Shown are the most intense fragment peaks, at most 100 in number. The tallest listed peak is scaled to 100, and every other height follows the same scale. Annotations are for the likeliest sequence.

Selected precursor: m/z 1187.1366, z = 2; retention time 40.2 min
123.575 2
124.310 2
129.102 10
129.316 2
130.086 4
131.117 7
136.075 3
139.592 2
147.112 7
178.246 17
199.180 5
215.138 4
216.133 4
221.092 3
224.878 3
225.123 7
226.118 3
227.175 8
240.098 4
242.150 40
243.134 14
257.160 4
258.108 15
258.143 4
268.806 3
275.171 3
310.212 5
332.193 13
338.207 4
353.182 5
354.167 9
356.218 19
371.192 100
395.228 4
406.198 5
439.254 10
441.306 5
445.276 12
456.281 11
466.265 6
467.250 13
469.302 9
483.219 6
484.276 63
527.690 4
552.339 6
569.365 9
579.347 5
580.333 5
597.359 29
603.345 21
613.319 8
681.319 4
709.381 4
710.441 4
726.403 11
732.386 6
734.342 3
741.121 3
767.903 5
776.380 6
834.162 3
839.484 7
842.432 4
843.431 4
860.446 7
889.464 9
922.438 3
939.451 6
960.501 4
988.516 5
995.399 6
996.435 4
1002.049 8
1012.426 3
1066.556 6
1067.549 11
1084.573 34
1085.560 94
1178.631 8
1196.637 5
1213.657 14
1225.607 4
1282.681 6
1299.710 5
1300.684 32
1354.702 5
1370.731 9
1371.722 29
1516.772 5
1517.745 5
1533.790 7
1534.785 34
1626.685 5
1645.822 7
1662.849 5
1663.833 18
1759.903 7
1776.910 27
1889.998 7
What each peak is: 129.10 -> y1-H2O; 130.09 -> y1-NH3; 136.08 -> Imm-Y; 147.11 -> y1; 199.18 -> int. LI-CO; 215.14 -> int. TL; 216.13 -> int. SK; 225.12 -> b2-NH3; 226.12 -> int. PQ; 227.18 -> int. LI; 240.10 -> int. QE-H2O; 242.15 -> b2; 243.13 -> int. EL; 257.16 -> y2-H2O; 258.11 -> int. QE; 258.14 -> y2-NH3; 275.17 -> y2; 332.19 -> y3; 338.21 -> int. ELI-H2O; 353.18 -> b3-H2O; 354.17 -> b3-NH3; 356.22 -> int. ELI; 371.19 -> b3; 406.20 -> int. LEY; 445.28 -> y4; 456.28 -> a4; 466.27 -> b4-H2O; 467.25 -> b4-NH3; 469.30 -> int. ELIL; 483.22 -> int. PQQQ[Deamidated]; 484.28 -> b4; 569.37 -> a5; 579.35 -> b5-H2O; 580.33 -> b5-NH3; 597.36 -> b5; 603.35 -> y6; 710.44 -> b6; 732.39 -> y7; 767.90 -> y14++; 839.48 -> b7; 842.43 -> y8-H2O; 860.45 -> y8; 1002.05 -> y18++; 1066.56 -> y19++; 1067.55 -> y10-H2O; 1085.56 -> y10; 1178.63 -> precursor-NH3++; 1196.64 -> y11-NH3; 1213.66 -> y11; 1282.68 -> y12-H2O; 1300.68 -> y12; 1354.70 -> y13-NH3; 1371.72 -> y13; 1516.77 -> y14-H2O; 1517.75 -> y14-NH3; 1534.79 -> y14; 1645.82 -> y15-H2O; 1663.83 -> y15; 1776.91 -> y16; 1890.00 -> y17
Matches:
1. IQELILEYASKPQQQ[Deamidated]GTLGQK (prob. 0.98)
Mods: deamidation on Q15
Formula: C105H173N27O35
Mass error: -0.0 ppm
Matched intensity: 78%
Bonds covered: 17 of 20
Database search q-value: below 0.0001
Residues whose order the peaks leave open: I1-Q2, P12-Q13, G16-T17

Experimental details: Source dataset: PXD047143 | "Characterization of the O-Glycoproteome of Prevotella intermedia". Taxonomy: Prevotella intermedia ATCC 25611 = DSM 20706. Prevotella intermedia was fractionated into membrane, soluble, detergent-extracted inner membrane and outer membrane vesicle samples to characterise its O-glycoproteome. Some membrane and vesicle samples were partially deglycosylated with trifluoromethanesulfonic acid. Proteins were separated by SDS-PAGE into 12 gel segments, digested and analysed by LC-MS/MS. Cells lysed and fractionated; SDS-PAGE into 12 gel segments, in-gel trypsin digestion; Dionex UHPLC with Orbitrap Fusion Lumos, FAIMS, HCD/CID/ETD/EThcD. Recorded for this sample: strain: ATCC 25611. The peptides result from digestion with trypsin. Note that the instrument was Orbitrap Fusion Lumos.